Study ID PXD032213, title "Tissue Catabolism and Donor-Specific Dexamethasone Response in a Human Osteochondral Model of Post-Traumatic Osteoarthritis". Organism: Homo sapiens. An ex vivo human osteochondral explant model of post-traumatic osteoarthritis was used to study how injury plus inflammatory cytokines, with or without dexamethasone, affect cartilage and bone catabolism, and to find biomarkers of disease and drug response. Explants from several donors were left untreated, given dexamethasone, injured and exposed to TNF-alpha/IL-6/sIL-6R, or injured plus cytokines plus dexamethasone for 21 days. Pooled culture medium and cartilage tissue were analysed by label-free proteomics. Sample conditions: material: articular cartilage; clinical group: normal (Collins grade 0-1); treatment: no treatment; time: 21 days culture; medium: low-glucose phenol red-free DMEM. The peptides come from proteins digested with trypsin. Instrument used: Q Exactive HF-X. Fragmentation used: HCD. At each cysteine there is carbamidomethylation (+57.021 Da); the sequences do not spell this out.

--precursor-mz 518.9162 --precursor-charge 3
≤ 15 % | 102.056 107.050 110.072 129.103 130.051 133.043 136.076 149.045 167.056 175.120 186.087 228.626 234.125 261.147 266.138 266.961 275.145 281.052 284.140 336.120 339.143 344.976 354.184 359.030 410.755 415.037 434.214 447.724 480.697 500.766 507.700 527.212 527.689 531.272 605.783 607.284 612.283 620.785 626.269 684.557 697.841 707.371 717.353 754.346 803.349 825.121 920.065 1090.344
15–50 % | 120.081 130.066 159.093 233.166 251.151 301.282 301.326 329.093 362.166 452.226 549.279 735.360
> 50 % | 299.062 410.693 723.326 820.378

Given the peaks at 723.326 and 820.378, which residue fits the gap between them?
Gap 97.052: proline (P), residue mass 97.053.

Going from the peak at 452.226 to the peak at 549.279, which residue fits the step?
The spacing of 97.053 matches proline (P), whose residue mass is 97.053.

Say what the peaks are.
175.120,y1 +R
626.269,y4 +CQY
723.326,y5 +P
362.166,y5²⁺
820.378,y6 +P
410.693,y6²⁺
251.151,b2 +LH
452.226,b5 +GGS
549.279,b6 +P
275.145,b6²⁺
735.360,b7 +W
803.349,y6-NH3
434.214,b5-H2O
531.272,b6-H2O
266.138,b6-H2O²⁺
717.353,b7-H2O
284.140,int PW
339.143,int HGGS
110.072,imm H
133.043,imm C(cam)
136.076,imm Y
159.093,imm W

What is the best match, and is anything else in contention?
LHGGSPWPPCQYR 99%

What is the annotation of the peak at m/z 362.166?
m/z 362.166: y5²⁺, the last 5 residues (PCQYR), charge 2+.

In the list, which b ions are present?
b2, b5, b6 and b7.

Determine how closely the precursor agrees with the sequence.
The computed m/z is 518.9139; the error is therefore +4.5 ppm.